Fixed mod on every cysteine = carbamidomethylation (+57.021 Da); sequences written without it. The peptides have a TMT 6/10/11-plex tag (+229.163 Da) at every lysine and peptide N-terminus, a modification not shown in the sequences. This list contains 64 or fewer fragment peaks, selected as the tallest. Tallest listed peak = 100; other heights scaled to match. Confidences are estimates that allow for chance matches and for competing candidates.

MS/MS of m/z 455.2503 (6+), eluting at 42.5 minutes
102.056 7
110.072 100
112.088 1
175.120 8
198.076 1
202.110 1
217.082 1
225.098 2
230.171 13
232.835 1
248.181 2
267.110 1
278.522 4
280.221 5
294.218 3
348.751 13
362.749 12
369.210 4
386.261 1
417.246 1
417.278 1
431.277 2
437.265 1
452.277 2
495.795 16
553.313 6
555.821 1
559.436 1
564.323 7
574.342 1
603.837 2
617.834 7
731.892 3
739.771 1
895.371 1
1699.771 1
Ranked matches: {"KHHEDEIDHHSKEIER": "99%"}
Precursor mass error: +2.8 ppm; Backbone bonds with an ion: 11 of 15; Protein: ATPase inhibitor, mitochondrial (Atp5if1, O35143); Protein's organism: Mus musculus; Order not shown by the fragments: I7-D8, H10-S11, K12-E13, I14-E15
Ion assignments:
- y1, 175.120
- y3, 417.246
- y5++, 452.277
- y7++, 564.323
- b1++, 294.218
- b2++, 362.749
- b3++, 431.277
- b4++, 495.795
- b5++, 553.313
- b5+++, 369.210
- b6++, 617.834
- b8++, 731.892
- a1, 559.436
- internal-HS, 225.098
- internal-HE, 267.110
- internal-SKE, 574.342
- Imm-E, 102.056
- Imm-H, 110.072
- Imm-R-NH3, 112.088
- tag ion, 230.171

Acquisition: Material from Mus musculus was analysed. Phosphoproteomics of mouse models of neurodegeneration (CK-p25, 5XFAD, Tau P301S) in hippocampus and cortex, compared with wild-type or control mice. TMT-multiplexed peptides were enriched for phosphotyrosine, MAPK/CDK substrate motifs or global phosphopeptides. The sample: method: TMT labelled, phosphopeptide enrichment, LC-MS/MS. The digestion used trypsin. Fragmentation was done with HCD.